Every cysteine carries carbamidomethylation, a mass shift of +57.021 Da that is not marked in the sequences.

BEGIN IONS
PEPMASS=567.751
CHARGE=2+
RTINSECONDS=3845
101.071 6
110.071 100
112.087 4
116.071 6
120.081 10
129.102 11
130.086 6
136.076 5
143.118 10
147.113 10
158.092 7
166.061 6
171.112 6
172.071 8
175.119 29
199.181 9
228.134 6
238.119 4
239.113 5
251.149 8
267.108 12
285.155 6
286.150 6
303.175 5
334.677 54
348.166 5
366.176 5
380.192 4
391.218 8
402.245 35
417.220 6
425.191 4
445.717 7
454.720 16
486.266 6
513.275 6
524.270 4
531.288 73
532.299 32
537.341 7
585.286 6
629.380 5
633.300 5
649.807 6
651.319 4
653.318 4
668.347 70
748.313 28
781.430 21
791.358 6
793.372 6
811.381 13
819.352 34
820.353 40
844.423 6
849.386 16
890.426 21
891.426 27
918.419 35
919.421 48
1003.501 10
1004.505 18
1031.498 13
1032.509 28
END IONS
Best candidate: (-17.03)-QDPGTEFTEK (0.90)
Molecular formula: C49H71N11O20
Theoretical neutral mass: 1133.4877 Da
Intensity explained: 11%
Bonds covered: 5 of 9
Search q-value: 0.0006
Protein match: Cytochrome P450 2S1 (Cyp2s1, Q9DBX6)
Protein's organism: Mus musculus
Observed mass: 1133.487 Da
Order not shown by the fragments: Q1-D2, G4-T5, F7-E9
Identified fragments: 147.113: y1 | 524.270: y4 | 653.318: y5 | 811.381: y7 | 454.720: y8^2+ | 129.102: y1-H2O | 130.086: y1-NH3 | 793.372: y7-H2O | 890.426: y8-H2O | 445.717: y8-H2O^2+ | 101.071: imm(Q) | 120.081: imm(F)

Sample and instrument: The sample originates from Mus musculus. Recorded for this sample: genotype: wild type; material: lung; extract: integral membrane fraction (carbonate-extracted); time: adult. Proteins were subjected to digestion with trypsin.